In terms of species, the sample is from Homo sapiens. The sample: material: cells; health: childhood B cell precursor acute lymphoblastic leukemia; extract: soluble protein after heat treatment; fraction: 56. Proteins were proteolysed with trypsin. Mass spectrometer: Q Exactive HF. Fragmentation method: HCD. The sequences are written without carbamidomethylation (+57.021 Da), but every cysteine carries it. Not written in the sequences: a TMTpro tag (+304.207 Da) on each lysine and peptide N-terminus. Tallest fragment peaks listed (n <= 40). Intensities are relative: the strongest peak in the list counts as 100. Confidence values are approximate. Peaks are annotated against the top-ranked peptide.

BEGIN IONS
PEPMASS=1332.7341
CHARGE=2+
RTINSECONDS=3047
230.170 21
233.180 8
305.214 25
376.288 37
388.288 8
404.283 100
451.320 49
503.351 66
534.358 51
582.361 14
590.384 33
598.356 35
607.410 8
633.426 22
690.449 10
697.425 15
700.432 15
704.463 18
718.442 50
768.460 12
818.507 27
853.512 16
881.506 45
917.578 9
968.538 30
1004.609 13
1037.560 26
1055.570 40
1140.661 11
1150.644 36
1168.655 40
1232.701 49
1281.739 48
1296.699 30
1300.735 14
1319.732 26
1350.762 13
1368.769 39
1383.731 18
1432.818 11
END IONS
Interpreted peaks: y1 = 451.32, y2 = 598.36, y3 = 697.43, y4 = 768.46, y9 = 1296.70, y10 = 1383.73, b1 = 404.28, b2 = 503.35, b3 = 590.38, b4 = 718.44, b5 = 881.51, b6 = 968.54, b7 = 1055.57, b8 = 1168.66, b9 = 1281.74, b10 = 1368.77, y2-CH4SO = 534.36, y3-CH4SO = 633.43, y4-CH4SO = 704.46, y5-CH4SO = 818.51, y6-CH4SO = 917.58, y7-CH4SO = 1004.61, y9-CH4SO = 1232.70, y10-CH4SO = 1319.73, y11-CH4SO = 1432.82, b4-H2O = 700.43, b7-H2O = 1037.56, b8-H2O = 1150.64, b10-H2O = 1350.76, a1 = 376.29, a4 = 690.45, a5 = 853.51, a8 = 1140.66, parent-CH4SO++ = 1300.74, whole tag = 305.21
Assignment: VVSQYSSLLSPMSVNAVM[+15.9949]K
Reliability: secure, 99%
PTMs: oxidation on M18 | Formula: C105[13C]14H200N24[15N]4O35S2 | Protein: T-complex protein 1 subunit delta (CCT4, P50991) | Neutral mass: 2663.454 Da